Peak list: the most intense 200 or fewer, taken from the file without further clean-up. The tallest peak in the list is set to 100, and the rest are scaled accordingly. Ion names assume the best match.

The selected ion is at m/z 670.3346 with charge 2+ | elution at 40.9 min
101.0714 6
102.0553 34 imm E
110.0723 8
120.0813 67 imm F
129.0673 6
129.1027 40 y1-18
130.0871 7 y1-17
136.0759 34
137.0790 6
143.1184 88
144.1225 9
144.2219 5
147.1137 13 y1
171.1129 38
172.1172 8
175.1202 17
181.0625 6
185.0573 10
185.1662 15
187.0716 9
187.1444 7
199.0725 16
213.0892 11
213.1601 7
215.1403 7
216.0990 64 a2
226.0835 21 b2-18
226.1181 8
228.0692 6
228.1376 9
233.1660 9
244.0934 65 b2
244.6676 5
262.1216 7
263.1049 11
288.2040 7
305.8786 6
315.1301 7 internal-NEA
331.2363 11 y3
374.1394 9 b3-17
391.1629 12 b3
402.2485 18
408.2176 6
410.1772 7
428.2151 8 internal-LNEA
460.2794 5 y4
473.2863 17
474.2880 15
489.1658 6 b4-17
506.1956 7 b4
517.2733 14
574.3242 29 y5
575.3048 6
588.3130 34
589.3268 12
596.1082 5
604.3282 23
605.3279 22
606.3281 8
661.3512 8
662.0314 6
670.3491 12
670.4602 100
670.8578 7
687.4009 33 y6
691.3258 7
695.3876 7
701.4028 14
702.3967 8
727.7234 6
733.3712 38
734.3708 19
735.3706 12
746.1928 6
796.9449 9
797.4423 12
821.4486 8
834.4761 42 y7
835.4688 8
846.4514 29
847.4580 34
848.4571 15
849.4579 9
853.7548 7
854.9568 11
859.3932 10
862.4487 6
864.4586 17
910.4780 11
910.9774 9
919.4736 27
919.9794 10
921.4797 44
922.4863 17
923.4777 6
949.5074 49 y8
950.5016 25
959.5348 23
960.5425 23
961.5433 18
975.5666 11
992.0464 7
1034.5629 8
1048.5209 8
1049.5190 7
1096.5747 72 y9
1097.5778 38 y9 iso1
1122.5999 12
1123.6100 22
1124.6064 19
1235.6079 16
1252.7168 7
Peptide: NEFDFLNEALK
Assignment confidence: very strong, 99%
Mods: none | Chemical formula: C61H90N14O20 | Theoretical neutral mass: 1338.6456 Da | Precursor error: +6.8 ppm | Explained intensity: 33% | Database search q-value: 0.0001 | From protein: Uncharacterized protein YPO0396 (SAMN02745219_02383, A0A1M6INZ1) | Protein positions: 900-910 | Residues whose order the peaks leave open: N1-E2, A9-L10
Probably mixed in: AVEDGGLNKYLLEMANIR (3+, m/z 669.35): 171.11 -> b2, 175.12 -> y1, 288.20 -> y2, 402.25 -> y3, 473.29 -> y4, 604.33 -> y5, 733.37 -> y6, 846.45 -> y7, 959.53 -> y8, 1122.60 -> y9

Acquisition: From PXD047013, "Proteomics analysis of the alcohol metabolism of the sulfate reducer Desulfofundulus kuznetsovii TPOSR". Derived from Desulfofundulus sp. TPOSR. Conditions of this sample: strain: TPOSR (DSM 110707); genome: GCF_011393055.1; material: cells; treatment: lactate (20 mM) as electron donor; time: mid-exponential phase. Enzyme used for proteolysis: trypsin. Acquisition details: instrument Orbitrap Exploris 480, fragmentation HCD.